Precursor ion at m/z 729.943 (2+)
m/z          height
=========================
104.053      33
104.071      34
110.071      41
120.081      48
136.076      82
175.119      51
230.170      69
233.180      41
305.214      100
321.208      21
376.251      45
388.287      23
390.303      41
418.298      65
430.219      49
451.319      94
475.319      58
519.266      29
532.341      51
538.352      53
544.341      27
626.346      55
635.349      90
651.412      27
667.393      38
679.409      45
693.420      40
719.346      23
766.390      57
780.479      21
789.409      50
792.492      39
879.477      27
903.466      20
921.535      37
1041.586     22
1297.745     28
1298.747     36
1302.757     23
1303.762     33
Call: (+304.21)-LNFLESK(+304.21) (secure, 99%)
Calculated monoisotopic mass: 1457.8739 Da
Cleavages seen: 6 of 6
Measured neutral mass: 1457.871 Da
Peak labels:
120.081	imm. F
305.214	tag ion
390.303	a1
418.298	b1
451.319	y1
532.341	b2
538.352	y2
651.412	a3
667.393	y3
679.409	b3
780.479	y4
792.492	b4
921.535	b5
1041.586	y6

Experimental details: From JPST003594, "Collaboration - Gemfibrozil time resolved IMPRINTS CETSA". Species of origin: Homo sapiens. Cleavage enzyme: trypsin. Recorded with HCD fragmentation (instrument: Q Exactive).